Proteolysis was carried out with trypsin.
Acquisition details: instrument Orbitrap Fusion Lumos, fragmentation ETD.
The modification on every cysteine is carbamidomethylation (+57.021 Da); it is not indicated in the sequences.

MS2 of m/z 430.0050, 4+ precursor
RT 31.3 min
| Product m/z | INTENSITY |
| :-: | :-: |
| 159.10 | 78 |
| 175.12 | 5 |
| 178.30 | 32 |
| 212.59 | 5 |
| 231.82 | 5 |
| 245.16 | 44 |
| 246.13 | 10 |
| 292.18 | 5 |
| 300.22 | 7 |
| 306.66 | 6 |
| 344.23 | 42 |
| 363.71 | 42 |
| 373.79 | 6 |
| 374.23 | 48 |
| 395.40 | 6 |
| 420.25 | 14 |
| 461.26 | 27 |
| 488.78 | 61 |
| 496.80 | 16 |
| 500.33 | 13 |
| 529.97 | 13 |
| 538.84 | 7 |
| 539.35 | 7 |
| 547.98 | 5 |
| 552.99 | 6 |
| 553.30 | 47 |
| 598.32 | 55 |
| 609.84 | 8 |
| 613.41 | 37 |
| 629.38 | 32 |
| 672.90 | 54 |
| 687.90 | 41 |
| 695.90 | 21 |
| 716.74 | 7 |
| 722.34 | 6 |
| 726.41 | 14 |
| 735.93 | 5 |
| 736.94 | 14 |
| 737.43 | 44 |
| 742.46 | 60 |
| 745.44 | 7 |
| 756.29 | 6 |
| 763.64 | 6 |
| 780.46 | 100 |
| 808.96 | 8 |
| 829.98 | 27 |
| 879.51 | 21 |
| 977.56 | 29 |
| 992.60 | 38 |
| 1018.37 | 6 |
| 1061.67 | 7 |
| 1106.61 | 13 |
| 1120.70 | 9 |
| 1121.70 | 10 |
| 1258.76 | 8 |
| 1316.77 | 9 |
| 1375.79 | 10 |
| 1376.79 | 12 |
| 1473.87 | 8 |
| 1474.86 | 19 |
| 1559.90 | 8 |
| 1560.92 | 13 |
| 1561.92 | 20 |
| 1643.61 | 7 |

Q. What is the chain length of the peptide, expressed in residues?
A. Peptide length = 14 residues.

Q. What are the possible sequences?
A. INVRIEHIKHSKSR (0.99)

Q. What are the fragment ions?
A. [(175.12, "y1"), (159.10, "z1"), (246.13, "z2"), (374.23, "z3"), (461.26, "z4"), (598.32, "z5"), (726.41, "z6"), (363.71, "z6++"), (420.25, "z7++"), (488.78, "z8++"), (553.30, "z9++"), (609.84, "z10++"), (687.90, "z11++"), (737.43, "z12++"), (529.97, "z13+++"), (245.16, "c2"), (344.23, "c3"), (500.33, "c4"), (613.41, "c5"), (742.46, "c6"), (879.51, "c7"), (992.60, "c8"), (496.80, "c8++"), (1120.70, "c9"), (629.38, "c10++"), (672.90, "c11++"), (736.94, "c12++"), (1559.90, "c13"), (780.46, "c13++"), (977.56, "z8+H"), (1106.61, "z9+H"), (1375.79, "z11+H"), (1474.86, "z12+H"), (1121.70, "c9 13C"), (1376.79, "z11+H 13C"), (1560.92, "c13 13C"), (1561.92, "c13 13C2")]

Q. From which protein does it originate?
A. Large ribosomal subunit protein eL21 (RPL21, P46778), residues 89 to 102.

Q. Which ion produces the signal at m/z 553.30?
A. Peak at m/z 553.30, assigned z9++: the last 9 residues (EHIKHSKSR), charge 2+.

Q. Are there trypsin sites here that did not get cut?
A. The sequence shows 3: after R4, K9 and K12.